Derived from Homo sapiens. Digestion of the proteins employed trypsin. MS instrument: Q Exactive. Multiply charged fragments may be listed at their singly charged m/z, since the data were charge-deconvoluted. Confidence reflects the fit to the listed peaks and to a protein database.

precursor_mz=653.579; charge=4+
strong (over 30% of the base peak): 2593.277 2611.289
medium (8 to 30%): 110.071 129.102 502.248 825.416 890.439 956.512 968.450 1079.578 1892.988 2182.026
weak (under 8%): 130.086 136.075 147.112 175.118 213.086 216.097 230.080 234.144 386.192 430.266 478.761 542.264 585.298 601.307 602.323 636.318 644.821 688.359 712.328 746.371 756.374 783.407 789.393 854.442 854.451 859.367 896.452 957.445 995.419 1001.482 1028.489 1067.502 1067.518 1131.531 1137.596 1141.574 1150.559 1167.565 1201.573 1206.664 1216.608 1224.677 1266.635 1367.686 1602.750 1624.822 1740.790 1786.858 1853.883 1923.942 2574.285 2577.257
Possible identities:
  ESDRLEEKGSLTEGALAHSGNPVSK, 99%
PTMs: none
Molecular formula: C108H179N33O42
Calculated monoisotopic mass: 2610.2885 Da
Explained intensity: 49%
Bonds covered: 13 of 24
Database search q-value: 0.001
Protein: LIM and calponin homology domains-containing protein 1 (LIMCH1, Q9UPQ0)
Protein positions: 889-913
Fragment annotation: 2611.289 = precursor; 825.416 = y8; 2182.026 = b21; 129.102 = y1-H2O; 110.071 = immonium H; 147.112 = y1; 859.367 = b7; 896.452 = y9; 1624.822 = y17; 688.359 = y7; 234.144 = y2; 1137.596 = y12; 1923.942 = b18; 712.328 = b6-H2O; 1367.686 = y14; 1266.635 = y13; 1786.858 = b17; 1602.750 = b15; 130.086 = y1-NH3; 1131.531 = b10; 430.266 = y4